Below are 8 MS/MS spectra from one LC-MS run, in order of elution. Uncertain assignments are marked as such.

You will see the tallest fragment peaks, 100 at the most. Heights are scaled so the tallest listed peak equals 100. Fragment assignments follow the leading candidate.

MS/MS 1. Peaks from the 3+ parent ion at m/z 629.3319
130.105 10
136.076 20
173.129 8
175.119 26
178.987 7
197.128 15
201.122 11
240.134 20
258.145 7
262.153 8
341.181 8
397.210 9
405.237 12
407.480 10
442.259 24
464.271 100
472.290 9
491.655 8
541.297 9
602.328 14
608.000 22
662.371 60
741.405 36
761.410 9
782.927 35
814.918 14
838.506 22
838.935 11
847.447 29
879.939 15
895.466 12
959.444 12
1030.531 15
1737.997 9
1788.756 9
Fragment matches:
| m/z | ion |
|---|---|
| 175.119 | y1 |
| 472.290 | y4 |
| 464.271 | y8²⁺ |
| 662.371 | y12²⁺ |
| 741.405 | y14²⁺ |
| 814.918 | y15²⁺ |
| 258.145 | b2 |
| 959.444 | b9 |
| 405.237 | y7-NH3²⁺ |
| 782.927 | y15-CH4SO²⁺ |
| 240.134 | b2-H2O |
| 341.181 | b3-CH4SO |
| 608.000 | prec-CH4SO³⁺ |
| 173.129 | internal VT-CO |
| 197.128 | internal PV |
| 201.122 | internal VT |
| 397.210 | internal PLAD |
Assignment: KEM(ox)GTPLADTPTRPVTR
ID confidence: probable, 90%
Share of listed intensity explained: 63%
Residues the ladder does not order: K1-E2, G4-T5, P6-D9, T10-R13, P14-T16

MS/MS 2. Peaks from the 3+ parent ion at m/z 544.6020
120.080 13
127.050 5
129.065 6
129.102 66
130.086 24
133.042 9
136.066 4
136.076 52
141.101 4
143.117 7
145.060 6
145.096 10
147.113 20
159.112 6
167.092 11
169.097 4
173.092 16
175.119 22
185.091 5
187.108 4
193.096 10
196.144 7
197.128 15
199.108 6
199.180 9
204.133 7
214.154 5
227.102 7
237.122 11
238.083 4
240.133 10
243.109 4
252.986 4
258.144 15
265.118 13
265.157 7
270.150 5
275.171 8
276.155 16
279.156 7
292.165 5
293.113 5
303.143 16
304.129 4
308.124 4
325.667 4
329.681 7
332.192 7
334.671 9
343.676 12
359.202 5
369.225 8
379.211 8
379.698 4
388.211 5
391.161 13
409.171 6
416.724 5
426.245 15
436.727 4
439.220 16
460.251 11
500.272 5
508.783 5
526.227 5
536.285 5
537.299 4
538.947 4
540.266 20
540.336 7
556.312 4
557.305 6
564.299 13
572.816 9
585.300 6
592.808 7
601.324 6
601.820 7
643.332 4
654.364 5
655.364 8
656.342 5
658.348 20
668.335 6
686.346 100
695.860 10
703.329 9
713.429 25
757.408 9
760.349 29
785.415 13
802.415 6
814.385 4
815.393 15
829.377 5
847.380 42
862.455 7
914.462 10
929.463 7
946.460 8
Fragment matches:
| m/z | ion |
|---|---|
| 147.113 | y1 |
| 276.155 | y2 |
| 439.220 | y3 |
| 540.266 | y4 |
| 703.329 | y5 |
| 760.349 | y6 |
| 847.380 | y7 |
| 946.460 | y8 |
| 359.202 | b3 |
| 460.251 | b4 |
| 557.305 | b5 |
| 279.156 | b5²⁺ |
| 686.346 | b6 |
| 343.676 | b6²⁺ |
| 785.415 | b7 |
| 436.727 | b8²⁺ |
| 929.463 | b9 |
| 129.102 | y1-H2O |
| 130.086 | y1-NH3 |
| 258.144 | y2-H2O |
| 829.377 | y7-H2O |
| 185.091 | b2-H2O |
| 270.150 | b5-H2O²⁺ |
| 668.335 | b6-H2O |
| 334.671 | b6-H2O²⁺ |
| 658.348 | a6 |
| 127.050 | internal SG-H2O |
| 145.060 | internal SG |
| 159.112 | internal VS-CO |
| 169.097 | internal VS-H2O |
| 187.108 | internal VS |
| 199.108 | internal TP |
| 227.102 | internal PE |
| 237.122 | internal YT-CO |
| 265.118 | internal YT |
| 293.113 | internal YE |
| 308.124 | internal SGY |
| 409.171 | internal SGYT |
| 136.076 | imm. Y |
Assignment: TTRTPEVSGYTYEK
ID confidence: confident, 99%
Share of listed intensity explained: 56%
Residues the ladder does not order: T1-R3

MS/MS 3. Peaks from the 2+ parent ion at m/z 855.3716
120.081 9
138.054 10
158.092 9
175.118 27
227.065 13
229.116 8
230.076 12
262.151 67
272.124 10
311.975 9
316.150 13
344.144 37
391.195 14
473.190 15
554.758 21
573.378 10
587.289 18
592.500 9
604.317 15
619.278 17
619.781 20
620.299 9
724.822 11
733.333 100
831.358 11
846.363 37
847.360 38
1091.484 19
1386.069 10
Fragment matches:
| m/z | ion |
|---|---|
| 175.118 | y1 |
| 262.151 | y2 |
| 391.195 | y3 |
| 604.317 | y5 |
| 554.758 | y9²⁺ |
| 619.278 | y10²⁺ |
| 733.333 | y12²⁺ |
| 344.144 | b3 |
| 473.190 | b4 |
| 158.092 | y1-NH3 |
| 587.289 | y5-NH3 |
| 1091.484 | y9-NH3 |
| 724.822 | y12-NH3²⁺ |
| 227.065 | b2-H2O |
| 316.150 | a3 |
| 846.363 | prec-H2O²⁺ |
| 229.116 | internal VE |
| 120.081 | imm. F |
| 619.781 | y10²⁺+i |
Assignment: (ac)-SDVEENNFEGRESR
ID confidence: confident, 99%
Share of listed intensity explained: 78%
Residues the ladder does not order: S1-D2, N6-E9, G10-R11

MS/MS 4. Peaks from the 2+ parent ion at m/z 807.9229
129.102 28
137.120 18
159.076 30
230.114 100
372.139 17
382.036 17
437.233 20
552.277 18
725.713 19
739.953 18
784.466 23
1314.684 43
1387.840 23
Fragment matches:
| m/z | ion |
|---|---|
| 784.466 | y8 |
| 1314.684 | y14 |
| 159.076 | b2 |
| 230.114 | b3 |
| 129.102 | y1-H2O |
Assignment: SAAAPSASSTPTAIASPK
ID confidence: possible, 60%

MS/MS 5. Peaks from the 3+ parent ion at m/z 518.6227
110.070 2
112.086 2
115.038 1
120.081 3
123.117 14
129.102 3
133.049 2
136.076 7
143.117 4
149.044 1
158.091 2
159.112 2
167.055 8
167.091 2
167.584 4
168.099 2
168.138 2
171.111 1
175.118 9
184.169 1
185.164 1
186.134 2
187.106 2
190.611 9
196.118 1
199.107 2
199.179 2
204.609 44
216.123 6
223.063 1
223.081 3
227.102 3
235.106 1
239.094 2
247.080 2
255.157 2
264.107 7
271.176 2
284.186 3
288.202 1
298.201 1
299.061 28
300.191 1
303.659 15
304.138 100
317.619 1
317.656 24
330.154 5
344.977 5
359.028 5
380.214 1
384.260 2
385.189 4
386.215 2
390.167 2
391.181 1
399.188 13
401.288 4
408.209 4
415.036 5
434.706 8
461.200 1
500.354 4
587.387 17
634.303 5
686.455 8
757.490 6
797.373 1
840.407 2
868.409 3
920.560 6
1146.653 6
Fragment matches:
| m/z | ion |
|---|---|
| 757.490 | y7 |
| 920.560 | y8 |
| 634.303 | b5 |
| 797.373 | b6 |
| 129.102 | y1-H2O |
| 199.179 | a2 |
| 136.076 | imm. Y |
Assignment: IIYEDYISILSPK
ID confidence: unlikely, 35%
Other possibilities: KIHQDM(ox)IRDLLR (unlikely, 10%)
More than one sequence is compatible with the scan.

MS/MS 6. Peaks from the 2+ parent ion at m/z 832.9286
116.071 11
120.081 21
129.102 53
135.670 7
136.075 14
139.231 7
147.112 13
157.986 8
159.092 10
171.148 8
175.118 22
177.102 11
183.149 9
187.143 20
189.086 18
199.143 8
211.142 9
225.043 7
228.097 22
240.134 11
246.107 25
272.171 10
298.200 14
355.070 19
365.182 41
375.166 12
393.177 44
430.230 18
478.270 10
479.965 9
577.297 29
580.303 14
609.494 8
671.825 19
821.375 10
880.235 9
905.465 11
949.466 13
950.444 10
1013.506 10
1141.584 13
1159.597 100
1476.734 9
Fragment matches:
| m/z | ion |
|---|---|
| 147.112 | y1 |
| 430.230 | y4 |
| 577.297 | y5 |
| 821.375 | y7 |
| 949.466 | y8 |
| 1159.597 | y10 |
| 580.303 | y10²⁺ |
| 189.086 | b2 |
| 246.107 | b3 |
| 393.177 | b4 |
| 129.102 | y1-H2O |
| 1141.584 | y10-H2O |
| 228.097 | b3-H2O |
| 375.166 | b4-H2O |
| 478.270 | b9-H2O²⁺ |
| 365.182 | a4 |
| 183.149 | internal IP-CO |
| 211.142 | internal IP |
| 120.081 | imm. F |
Assignment: STGFIPIKEDFGPEK
ID confidence: confident, 99%
Share of listed intensity explained: 64%
Residues the ladder does not order: S1-T2, P6-I7, E9-D10, G12-E14

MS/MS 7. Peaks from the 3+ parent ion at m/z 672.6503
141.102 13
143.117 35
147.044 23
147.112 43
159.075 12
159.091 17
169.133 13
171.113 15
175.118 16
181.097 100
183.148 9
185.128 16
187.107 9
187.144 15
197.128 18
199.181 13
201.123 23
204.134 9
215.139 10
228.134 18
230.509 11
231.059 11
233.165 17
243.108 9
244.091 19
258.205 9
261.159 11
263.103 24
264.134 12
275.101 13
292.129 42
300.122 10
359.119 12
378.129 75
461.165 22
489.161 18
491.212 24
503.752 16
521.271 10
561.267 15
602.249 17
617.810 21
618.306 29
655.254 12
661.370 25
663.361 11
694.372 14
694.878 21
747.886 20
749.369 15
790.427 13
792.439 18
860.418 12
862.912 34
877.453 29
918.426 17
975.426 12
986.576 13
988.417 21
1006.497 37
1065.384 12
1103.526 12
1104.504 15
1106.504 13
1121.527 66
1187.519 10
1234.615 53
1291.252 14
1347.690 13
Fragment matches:
| m/z | ion |
|---|---|
| 147.112 | y1 |
| 790.427 | y6 |
| 877.453 | y7 |
| 1006.497 | y8 |
| 503.752 | y8²⁺ |
| 1121.527 | y9 |
| 561.267 | y9²⁺ |
| 1234.615 | y10 |
| 617.810 | y10²⁺ |
| 1347.690 | y11 |
| 747.886 | y12²⁺ |
| 862.912 | y14²⁺ |
| 292.129 | b2 |
| 860.418 | y7-NH3 |
| 1103.526 | y9-H2O |
| 1104.504 | y9-NH3 |
| 918.426 | y15-NH3²⁺ |
| 275.101 | b2-NH3 |
| 264.134 | a2 |
| 359.119 | internal QDD |
| 378.129 | internal DDF |
| 491.212 | internal DDFL |
Assignment: YQDDFLLDESEC(cam)RVVK
ID confidence: confident, 99%
Share of listed intensity explained: 42%
Residues the ladder does not order: Y1-Q2, E11-V15

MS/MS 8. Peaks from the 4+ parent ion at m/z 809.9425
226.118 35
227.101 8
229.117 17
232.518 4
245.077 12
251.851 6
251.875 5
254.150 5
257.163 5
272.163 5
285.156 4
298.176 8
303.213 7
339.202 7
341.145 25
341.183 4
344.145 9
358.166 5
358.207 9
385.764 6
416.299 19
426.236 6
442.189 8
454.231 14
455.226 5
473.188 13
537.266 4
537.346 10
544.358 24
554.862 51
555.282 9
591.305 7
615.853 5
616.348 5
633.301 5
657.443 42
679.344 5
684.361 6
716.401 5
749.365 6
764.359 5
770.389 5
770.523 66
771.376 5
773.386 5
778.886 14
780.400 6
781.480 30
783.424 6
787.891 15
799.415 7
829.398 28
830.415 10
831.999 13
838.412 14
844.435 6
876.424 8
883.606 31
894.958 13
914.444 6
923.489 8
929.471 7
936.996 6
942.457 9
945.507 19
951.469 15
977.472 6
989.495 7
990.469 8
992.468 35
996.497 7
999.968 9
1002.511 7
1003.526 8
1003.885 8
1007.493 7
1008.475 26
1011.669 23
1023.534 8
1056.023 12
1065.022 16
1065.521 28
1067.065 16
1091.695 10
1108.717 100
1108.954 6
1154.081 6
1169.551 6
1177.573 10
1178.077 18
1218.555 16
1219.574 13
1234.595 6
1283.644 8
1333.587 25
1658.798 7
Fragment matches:
| m/z | ion |
|---|---|
| 416.299 | y3 |
| 544.358 | y4 |
| 657.443 | y5 |
| 770.523 | y6 |
| 385.764 | y6²⁺ |
| 883.606 | y7 |
| 1011.669 | y8 |
| 876.424 | b15²⁺ |
| 1177.573 | b20²⁺ |
| 1178.077 | b20²⁺+i |
Assignment: LC(cam)NYLSHHLTISPQSGNFRQLLLQRLK
ID confidence: probable, 90%
Share of listed intensity explained: 20%
Residues the ladder does not order: L1-S15, G16-R19, R25-K27

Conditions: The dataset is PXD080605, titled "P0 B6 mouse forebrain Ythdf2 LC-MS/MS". The biological material was derived from Mus musculus. Sample conditions: strain: C57BL/6; material: forebrain; time: postnatal day 0; genotype: wild type; treatment: Ythdf2 antibody pull-down; extract: co-immunoprecipitation, in-gel digest. The protease here was trypsin. Fragmentation was carried out by HCD, with Q Exactive Plus as the instrument.